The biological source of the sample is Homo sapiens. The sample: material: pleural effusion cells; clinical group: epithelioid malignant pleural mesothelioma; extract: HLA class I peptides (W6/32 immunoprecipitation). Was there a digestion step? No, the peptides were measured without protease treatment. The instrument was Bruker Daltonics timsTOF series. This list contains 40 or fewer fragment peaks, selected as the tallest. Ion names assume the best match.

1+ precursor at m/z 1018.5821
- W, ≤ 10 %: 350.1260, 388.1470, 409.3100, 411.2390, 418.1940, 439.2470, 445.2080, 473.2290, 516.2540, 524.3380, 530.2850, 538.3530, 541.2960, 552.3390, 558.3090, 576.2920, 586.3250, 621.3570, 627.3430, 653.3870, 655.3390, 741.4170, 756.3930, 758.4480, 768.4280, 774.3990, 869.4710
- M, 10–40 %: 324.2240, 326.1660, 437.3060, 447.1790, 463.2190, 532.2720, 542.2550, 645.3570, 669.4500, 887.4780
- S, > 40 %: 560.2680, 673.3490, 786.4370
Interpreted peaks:
y6 669.4500
b3 +SFD 350.1260
b4 +P 447.1790
b5 +L 560.2680
b6 +L 673.3490
b7 +I 786.4370
b8 +T 887.4780
b5-H2O 542.2550
b6-H2O 655.3390
b7-H2O 768.4280
b8-H2O 869.4710
a5 532.2720
a6 645.3570
a7 758.4480
int PLL 324.2240
int DPL 326.1660
int PLLI 437.3060
int DPLL 439.2470
int FDPL 473.2290
int PLLIT 538.3530
Plausible peptides:
- SFDPLLITL (0.99)
Formula: C49H79N9O14
Precursor error: +0.2 ppm
Cleavages seen: 6 of 8
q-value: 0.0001
Protein: PACRG-like protein (PACRGL, Q8N7B6)
Protein's organism: Homo sapiens